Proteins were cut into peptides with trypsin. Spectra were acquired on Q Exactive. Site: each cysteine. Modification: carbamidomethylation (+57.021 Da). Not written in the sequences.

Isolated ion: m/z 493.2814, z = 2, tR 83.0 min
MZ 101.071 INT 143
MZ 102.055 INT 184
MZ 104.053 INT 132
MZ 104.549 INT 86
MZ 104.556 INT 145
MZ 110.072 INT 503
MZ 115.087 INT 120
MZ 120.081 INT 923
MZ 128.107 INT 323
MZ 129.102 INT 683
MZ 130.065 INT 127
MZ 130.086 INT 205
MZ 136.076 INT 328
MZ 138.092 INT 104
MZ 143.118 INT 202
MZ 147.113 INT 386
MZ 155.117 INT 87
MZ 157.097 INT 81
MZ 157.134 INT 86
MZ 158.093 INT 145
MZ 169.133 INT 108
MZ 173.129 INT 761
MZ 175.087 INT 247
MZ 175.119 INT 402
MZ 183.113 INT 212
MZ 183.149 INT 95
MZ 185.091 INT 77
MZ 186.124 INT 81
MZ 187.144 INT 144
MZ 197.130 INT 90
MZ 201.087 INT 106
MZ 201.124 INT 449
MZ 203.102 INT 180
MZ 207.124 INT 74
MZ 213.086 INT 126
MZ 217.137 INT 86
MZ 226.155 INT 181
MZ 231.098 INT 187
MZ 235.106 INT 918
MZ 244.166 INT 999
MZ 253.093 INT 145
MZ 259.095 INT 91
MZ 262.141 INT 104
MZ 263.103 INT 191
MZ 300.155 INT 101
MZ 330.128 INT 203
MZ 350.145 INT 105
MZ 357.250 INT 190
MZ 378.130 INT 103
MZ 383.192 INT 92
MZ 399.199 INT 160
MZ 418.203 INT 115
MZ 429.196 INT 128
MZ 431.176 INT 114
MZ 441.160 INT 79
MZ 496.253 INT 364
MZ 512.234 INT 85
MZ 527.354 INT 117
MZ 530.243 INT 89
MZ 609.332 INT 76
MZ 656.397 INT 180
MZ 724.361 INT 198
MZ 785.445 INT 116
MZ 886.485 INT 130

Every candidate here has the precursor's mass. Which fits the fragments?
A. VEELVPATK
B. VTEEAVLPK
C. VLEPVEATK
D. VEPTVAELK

The answer is B.

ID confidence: secure
Annotated peaks: 102.06 Imm-E; 129.10 y1-H2O; 130.09 y1-NH3; 147.11 y1; 173.13 a2; 183.11 b2-H2O; 201.12 b2; 226.16 y2-H2O; 244.17 y2; 300.16 int EAV; 330.13 int EEA; 357.25 y3; 429.20 int EEAV; 431.18 int TEEA; 512.23 b5-H2O; 527.35 y5; 530.24 b5; 656.40 y6; 785.45 y7; 886.49 y8